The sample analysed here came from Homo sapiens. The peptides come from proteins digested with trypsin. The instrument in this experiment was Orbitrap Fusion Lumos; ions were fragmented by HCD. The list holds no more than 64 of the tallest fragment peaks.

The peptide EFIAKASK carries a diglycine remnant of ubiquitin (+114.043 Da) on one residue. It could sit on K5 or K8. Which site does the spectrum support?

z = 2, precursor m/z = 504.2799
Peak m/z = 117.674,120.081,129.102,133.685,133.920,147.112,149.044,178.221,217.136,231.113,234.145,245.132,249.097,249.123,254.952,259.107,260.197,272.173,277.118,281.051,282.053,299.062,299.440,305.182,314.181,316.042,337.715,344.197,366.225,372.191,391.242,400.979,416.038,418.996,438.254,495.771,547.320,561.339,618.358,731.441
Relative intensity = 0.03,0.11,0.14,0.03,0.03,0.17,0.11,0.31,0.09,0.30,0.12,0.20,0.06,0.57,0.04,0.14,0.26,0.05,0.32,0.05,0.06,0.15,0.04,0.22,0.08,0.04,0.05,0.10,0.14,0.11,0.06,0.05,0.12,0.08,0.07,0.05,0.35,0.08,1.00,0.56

K5 bears the modification, and the peptide is EFIAK(+114.04)ASK. It is K5, and not K8, that fits y1 at 147.112, y2 at 234.145 and y3 at 305.182.

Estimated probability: 99%
Fragment ions:
| m/z | ion |
|---|---|
| 120.081 | imm(F) |
| 129.102 | y1-H2O |
| 147.112 | y1 |
| 234.145 | y2 |
| 249.123 | a2 |
| 259.107 | b2-H2O |
| 277.118 | b2 |
| 305.182 | y3 |
| 314.181 | int. AK(+114.04) |
| 366.225 | y6 2+ |
| 372.191 | b3-H2O |
| 495.771 | prec-NH3 2+ |
| 547.320 | y4 |
| 618.358 | y5 |
| 731.441 | y6 |